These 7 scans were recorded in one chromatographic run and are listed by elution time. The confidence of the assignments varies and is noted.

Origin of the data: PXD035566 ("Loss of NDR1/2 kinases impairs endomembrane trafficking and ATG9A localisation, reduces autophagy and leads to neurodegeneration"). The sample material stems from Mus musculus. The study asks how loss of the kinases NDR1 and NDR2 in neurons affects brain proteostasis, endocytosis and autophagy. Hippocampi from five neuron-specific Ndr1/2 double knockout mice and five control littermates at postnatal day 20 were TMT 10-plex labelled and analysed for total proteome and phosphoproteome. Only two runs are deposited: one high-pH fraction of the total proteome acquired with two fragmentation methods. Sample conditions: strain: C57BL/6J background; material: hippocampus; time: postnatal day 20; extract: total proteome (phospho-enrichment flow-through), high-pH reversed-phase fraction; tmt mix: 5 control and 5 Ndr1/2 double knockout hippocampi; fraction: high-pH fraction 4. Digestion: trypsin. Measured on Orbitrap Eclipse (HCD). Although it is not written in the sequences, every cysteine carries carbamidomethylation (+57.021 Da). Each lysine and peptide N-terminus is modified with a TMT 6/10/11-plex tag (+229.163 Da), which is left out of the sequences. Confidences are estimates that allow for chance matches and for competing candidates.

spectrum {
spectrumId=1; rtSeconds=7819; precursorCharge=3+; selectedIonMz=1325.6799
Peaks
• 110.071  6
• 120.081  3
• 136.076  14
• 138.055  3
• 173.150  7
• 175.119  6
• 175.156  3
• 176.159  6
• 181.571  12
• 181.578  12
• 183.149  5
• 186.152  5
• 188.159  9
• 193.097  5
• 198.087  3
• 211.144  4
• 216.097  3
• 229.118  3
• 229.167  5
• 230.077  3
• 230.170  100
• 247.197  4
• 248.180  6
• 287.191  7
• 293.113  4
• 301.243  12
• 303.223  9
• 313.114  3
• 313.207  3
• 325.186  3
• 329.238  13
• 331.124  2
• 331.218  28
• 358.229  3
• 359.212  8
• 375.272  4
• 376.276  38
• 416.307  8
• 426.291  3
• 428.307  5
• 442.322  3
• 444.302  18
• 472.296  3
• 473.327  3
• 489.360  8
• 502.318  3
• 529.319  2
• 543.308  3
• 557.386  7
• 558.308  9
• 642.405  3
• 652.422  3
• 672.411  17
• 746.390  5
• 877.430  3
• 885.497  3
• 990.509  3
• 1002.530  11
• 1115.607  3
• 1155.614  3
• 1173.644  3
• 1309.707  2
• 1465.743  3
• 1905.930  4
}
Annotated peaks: 376.276 -> y(1) | 489.360 -> y(2) | 331.218 -> b(1) | 444.302 -> b(2) | 557.386 -> b(3) | 672.411 -> b(4) | 1002.530 -> b(7) | 1115.607 -> b(8) | 287.191 -> y(3)-NH3^2 | 426.291 -> b(2)-H2O | 1155.614 -> b(9)-NH3 | 303.223 -> a(1) | 416.307 -> a(2) | 313.114 -> int. DNT-H2O | 325.186 -> int. PIN | 331.124 -> int. DNT | 136.076 -> immonium Y | 230.170 -> tag ion
Top hit: TIIDNTDLGYEVLPINTQYEGM(+15.99)RDCINTIK picked at isotope +1
P(correct): 85%
Taxon: Mus musculus

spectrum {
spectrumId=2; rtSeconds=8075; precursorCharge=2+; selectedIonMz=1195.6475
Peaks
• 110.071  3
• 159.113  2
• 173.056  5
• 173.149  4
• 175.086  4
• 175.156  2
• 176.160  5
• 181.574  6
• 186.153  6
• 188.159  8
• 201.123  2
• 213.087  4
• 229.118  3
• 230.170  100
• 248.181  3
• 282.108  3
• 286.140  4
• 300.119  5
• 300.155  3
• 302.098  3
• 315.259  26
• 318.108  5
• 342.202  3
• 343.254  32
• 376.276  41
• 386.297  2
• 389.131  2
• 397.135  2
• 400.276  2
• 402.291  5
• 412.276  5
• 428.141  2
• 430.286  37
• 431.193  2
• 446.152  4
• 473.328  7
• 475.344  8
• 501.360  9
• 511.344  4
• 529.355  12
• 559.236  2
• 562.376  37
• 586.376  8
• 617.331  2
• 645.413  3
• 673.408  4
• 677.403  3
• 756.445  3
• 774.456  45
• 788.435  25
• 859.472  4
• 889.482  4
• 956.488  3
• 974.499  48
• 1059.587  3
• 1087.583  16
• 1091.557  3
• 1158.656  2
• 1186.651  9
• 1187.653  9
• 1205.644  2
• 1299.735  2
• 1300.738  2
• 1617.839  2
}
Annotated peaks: 376.276 -> y(1) | 475.344 -> y(2) | 562.376 -> y(3) | 677.403 -> y(4) | 774.456 -> y(5) | 889.482 -> y(6) | 1091.557 -> y(7) | 343.254 -> b(1) | 430.286 -> b(2) | 529.355 -> b(3) | 586.376 -> b(4) | 673.408 -> b(5) | 788.435 -> b(6) | 859.472 -> b(7) | 974.499 -> b(8) | 1087.583 -> b(9) | 1186.651 -> b(10) | 1299.735 -> b(11) | 756.445 -> y(5)-H2O | 412.276 -> b(2)-H2O | 511.344 -> b(3)-H2O | 956.488 -> b(8)-H2O | 315.259 -> a(1) | 402.291 -> a(2) | 501.360 -> a(3) | 645.413 -> a(5) | 1059.587 -> a(9) | 1158.656 -> a(10) | 201.123 -> int. DL-CO | 213.087 -> int. DP | 229.118 -> int. DL | 282.108 -> int. PDS-H2O | 300.119 -> int. PDS | 300.155 -> int. ADL | 302.098 -> int. DAD | 318.108 -> int. W(+15.99)D | 389.131 -> int. SDAD | 431.193 -> int. IW(+15.99)D | 230.170 -> tag ion | 1187.653 -> b(10) M+1 | 1300.738 -> b(11) M+1
Top hit: ISVGSDADLVIW(+15.99)DPDSVK
P(correct): 90%
Taxon: Mus musculus

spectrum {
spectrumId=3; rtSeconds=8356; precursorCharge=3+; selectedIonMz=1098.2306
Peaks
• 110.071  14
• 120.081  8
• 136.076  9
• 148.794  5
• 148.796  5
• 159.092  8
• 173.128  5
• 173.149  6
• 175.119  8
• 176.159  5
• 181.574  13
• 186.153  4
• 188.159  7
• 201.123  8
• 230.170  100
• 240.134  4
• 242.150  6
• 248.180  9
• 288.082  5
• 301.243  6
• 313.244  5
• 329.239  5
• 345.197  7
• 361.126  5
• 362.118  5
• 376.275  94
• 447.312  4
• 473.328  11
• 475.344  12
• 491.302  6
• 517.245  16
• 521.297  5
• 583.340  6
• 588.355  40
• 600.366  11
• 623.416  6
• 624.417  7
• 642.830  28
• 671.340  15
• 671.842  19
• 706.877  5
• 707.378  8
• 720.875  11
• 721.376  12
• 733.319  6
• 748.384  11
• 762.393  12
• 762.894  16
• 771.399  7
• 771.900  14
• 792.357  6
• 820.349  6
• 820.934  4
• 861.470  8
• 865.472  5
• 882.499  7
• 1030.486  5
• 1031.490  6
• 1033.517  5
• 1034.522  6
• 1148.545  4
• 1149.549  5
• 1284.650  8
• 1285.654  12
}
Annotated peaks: 376.275 -> y(1) | 491.302 -> y(2) | 588.355 -> y(3) | 748.384 -> y(4) | 861.470 -> y(5) | 1033.517 -> y(7) | 1148.545 -> y(8) | 329.239 -> b(1) | 600.366 -> b(3) | 882.499 -> b(6) | 1284.650 -> b(9) | 642.830 -> b(9)^2 | 671.340 -> b(10)^2 | 720.875 -> b(11)^2 | 771.399 -> b(12)^2 | 820.934 -> b(13)^2 | 583.340 -> b(3)-NH3 | 865.472 -> b(6)-NH3 | 762.393 -> b(12)-H2O^2 | 301.243 -> a(1) | 173.128 -> int. VT-CO | 201.123 -> int. VT | 242.150 -> int. LQ | 288.082 -> int. DGD | 136.076 -> immonium Y | 159.092 -> immonium W | 230.170 -> tag ion | 671.842 -> b(10)^2 M+1 | 721.376 -> b(11)^2 M+1 | 762.894 -> b(12)-H2O^2 M+1 | 771.900 -> b(12)^2 M+1 | 1034.522 -> y(7) M+1 | 1149.549 -> y(8) M+1 | 1285.654 -> b(9) M+1
Top hit: VRDGPQWTDGVTVLQYVDGDLCPDK picked at isotope +1
P(correct): 99%
Taxon: Mus musculus

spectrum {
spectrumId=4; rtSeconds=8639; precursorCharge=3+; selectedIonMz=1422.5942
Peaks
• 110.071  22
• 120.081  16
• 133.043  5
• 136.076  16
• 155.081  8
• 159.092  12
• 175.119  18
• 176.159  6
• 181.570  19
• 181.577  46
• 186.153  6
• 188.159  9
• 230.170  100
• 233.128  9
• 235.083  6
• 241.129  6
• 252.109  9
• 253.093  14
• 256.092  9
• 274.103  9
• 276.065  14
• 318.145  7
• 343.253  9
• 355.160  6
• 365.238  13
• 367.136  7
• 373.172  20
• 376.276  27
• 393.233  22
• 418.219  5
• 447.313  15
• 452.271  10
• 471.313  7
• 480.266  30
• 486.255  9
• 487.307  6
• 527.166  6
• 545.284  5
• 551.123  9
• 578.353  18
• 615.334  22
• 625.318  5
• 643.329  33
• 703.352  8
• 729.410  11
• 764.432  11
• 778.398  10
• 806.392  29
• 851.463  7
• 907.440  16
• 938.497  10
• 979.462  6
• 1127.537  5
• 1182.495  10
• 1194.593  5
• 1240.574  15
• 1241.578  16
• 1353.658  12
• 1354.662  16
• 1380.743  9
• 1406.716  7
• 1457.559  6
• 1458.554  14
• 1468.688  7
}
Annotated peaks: 175.119 -> y(1) | 393.233 -> b(1) | 480.266 -> b(2) | 643.329 -> b(3) | 806.392 -> b(4) | 907.440 -> b(5) | 1182.495 -> b(7) | 1457.559 -> b(9) | 545.284 -> y(4)-CH4SO | 703.352 -> y(6)-CH4SO | 979.462 -> y(8)-CH4SO | 1240.574 -> y(11)-CH4SO | 1353.658 -> y(12)-CH4SO | 1468.688 -> y(13)-CH4SO | 625.318 -> b(3)-H2O | 365.238 -> a(1) | 452.271 -> a(2) | 615.334 -> a(3) | 778.398 -> a(4) | 318.145 -> int. GPY | 367.136 -> int. NHD | 527.166 -> int. CNHD | 551.123 -> int. CDCD | 110.071 -> immonium H | 120.081 -> immonium F | 133.043 -> immonium C(cam) | 136.076 -> immonium Y | 159.092 -> immonium W | 230.170 -> tag ion | 1241.578 -> y(11)-CH4SO M+1 | 1354.662 -> y(12)-CH4SO M+1 | 1458.554 -> b(9) M+1
Top hit: YSYYTCDCDLTAFDGPYCNHDIGGFFETGTWM(+15.99)R picked at isotope +1
P(correct): 55%
Also possible: YSYYTCDCDLTAFDGPYCNHDIGGFFETGTW(+15.99)MR picked at isotope +1 (confidence 30%)
Localization is not certain.
Taxon: Mus musculus

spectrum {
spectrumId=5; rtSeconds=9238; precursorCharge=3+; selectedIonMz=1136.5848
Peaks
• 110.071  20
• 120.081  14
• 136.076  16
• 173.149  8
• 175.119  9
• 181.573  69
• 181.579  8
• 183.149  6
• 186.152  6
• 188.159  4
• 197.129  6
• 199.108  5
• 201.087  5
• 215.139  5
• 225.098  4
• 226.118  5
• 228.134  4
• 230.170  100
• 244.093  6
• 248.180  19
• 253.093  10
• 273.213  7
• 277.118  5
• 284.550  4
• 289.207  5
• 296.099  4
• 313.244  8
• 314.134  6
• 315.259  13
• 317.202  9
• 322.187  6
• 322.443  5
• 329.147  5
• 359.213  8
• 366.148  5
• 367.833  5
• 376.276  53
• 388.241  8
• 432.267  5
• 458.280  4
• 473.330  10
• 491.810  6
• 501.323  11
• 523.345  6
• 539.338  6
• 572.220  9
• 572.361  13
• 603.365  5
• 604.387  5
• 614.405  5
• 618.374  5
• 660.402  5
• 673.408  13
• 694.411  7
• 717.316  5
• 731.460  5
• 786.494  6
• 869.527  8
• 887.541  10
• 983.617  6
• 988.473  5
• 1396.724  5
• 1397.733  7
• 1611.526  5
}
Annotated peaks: 376.276 -> y(1) | 539.338 -> y(2) | 1396.724 -> y(9) | 317.202 -> b(1) | 388.241 -> b(2) | 501.323 -> b(3) | 572.361 -> b(4) | 673.408 -> b(5) | 786.494 -> b(6) | 887.541 -> b(7) | 869.527 -> b(7)-H2O | 289.207 -> a(1) | 473.330 -> a(3) | 110.071 -> immonium H | 120.081 -> immonium F | 136.076 -> immonium Y | 230.170 -> tag ion | 1397.733 -> y(9) M+1
Top hit: SALATLTILVTDTN(+0.98)DHDPVFEQQEYK
P(correct): 60%
Also possible: SALATLTILVTDTNDHDPVFEQQEYK picked at isotope +1 (confidence 10%); SALATLTILVTDTNDHDPVFEQQ(+0.98)EYK (confidence 10%); SALATLTILVTDTNDHDPVFEQ(+0.98)QEYK (confidence 10%)
Either deamidation, or the instrument picked a heavier isotope.
Taxon: Mus musculus

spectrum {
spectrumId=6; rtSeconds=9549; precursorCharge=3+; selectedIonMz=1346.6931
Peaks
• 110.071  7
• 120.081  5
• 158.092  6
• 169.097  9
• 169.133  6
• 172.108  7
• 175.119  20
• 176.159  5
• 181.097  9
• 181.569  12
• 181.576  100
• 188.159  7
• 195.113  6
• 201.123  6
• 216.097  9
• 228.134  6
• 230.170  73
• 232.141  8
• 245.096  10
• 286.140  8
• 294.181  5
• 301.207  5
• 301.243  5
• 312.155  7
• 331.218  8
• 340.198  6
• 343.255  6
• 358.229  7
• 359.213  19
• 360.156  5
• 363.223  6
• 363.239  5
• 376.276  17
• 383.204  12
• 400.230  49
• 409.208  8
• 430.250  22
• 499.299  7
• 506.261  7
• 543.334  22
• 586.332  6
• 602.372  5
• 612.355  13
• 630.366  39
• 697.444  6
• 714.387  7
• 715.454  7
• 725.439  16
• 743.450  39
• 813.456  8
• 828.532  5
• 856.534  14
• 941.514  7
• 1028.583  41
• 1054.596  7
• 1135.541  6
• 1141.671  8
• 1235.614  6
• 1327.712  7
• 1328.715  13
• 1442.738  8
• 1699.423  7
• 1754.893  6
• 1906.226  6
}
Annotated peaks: 175.119 -> y(1) | 232.141 -> y(2) | 400.230 -> y(4) | 499.299 -> y(5) | 586.332 -> y(6) | 714.387 -> y(7) | 813.456 -> y(8) | 941.514 -> y(9) | 1054.596 -> y(10) | 1327.712 -> y(12) | 1442.738 -> y(13) | 359.213 -> b(1) | 430.250 -> b(2) | 543.334 -> b(3) | 630.366 -> b(4) | 743.450 -> b(5) | 856.534 -> b(6) | 1028.583 -> b(8) | 1141.671 -> b(9) | 158.092 -> y(1)-NH3 | 383.204 -> y(4)-NH3 | 612.355 -> b(4)-H2O | 725.439 -> b(5)-H2O | 331.218 -> a(1) | 602.372 -> a(4) | 715.454 -> a(5) | 169.097 -> int. PA | 195.113 -> int. PP | 201.123 -> int. LS | 216.097 -> int. NT | 228.134 -> int. IN | 245.096 -> int. PM(+15.99) | 286.140 -> int. IGD | 294.181 -> int. PPV | 312.155 -> int. PVD | 409.208 -> int. PPVD | 506.261 -> int. PPPVD | 230.170 -> tag ion | 1328.715 -> y(12) M+1
Top hit: EALSIIGDINTTTVSTPM(+15.99)PPPVDDSWLQVQSVPAGR picked at isotope +1
P(correct): 75%
Also possible: EALSIIGDIN(+0.98)TTTVSTPM(+15.99)PPPVDDSWLQVQSVPAGR (confidence 10%)
Either deamidation, or the instrument picked a heavier isotope.
Taxon: Mus musculus

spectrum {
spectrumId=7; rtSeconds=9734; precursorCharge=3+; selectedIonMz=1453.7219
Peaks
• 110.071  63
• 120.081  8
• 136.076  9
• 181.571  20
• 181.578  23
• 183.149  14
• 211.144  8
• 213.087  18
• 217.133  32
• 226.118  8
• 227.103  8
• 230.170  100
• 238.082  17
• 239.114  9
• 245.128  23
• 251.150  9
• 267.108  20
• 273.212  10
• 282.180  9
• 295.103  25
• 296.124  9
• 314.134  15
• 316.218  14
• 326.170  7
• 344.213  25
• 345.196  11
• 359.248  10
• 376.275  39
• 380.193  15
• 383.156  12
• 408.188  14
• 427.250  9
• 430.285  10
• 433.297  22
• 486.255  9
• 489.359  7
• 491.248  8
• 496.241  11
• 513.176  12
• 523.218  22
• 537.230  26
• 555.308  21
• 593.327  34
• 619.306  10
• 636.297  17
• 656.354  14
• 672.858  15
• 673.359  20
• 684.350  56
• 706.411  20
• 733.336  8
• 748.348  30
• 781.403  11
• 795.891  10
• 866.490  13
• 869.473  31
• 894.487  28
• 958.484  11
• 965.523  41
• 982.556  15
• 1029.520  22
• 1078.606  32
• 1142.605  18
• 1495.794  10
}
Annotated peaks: 376.275 -> y(1) | 433.297 -> y(2) | 593.327 -> y(3) | 706.411 -> y(4) | 869.473 -> y(5) | 982.556 -> y(6) | 1495.794 -> y(11) | 344.213 -> b(1) | 491.248 -> b(2) | 619.306 -> b(3) | 748.348 -> b(4) | 958.484 -> b(6) | 1029.520 -> b(7) | 1142.605 -> b(8) | 359.248 -> y(1)-NH3 | 345.196 -> y(4)-NH3^2 | 965.523 -> y(6)-NH3 | 1078.606 -> y(7)-NH3 | 427.250 -> b(2)-CH4SO | 555.308 -> b(3)-CH4SO | 684.350 -> b(4)-CH4SO | 781.403 -> b(5)-CH4SO | 894.487 -> b(6)-CH4SO | 316.218 -> a(1) | 282.180 -> int. PIA | 296.124 -> int. PDT-H2O | 314.134 -> int. PDT | 380.193 -> int. LHE | 408.188 -> int. PFY | 513.176 -> int. HEMD | 523.218 -> int. PFYD | 110.071 -> immonium H | 120.081 -> immonium F | 136.076 -> immonium Y | 230.170 -> tag ion
Top hit: NM(+15.99)QEPIALHEMDTSN(+0.98)GVLLPFYDPDTSIIYLCGK picked at isotope +2
P(correct): 90%
Taxon: Mus musculus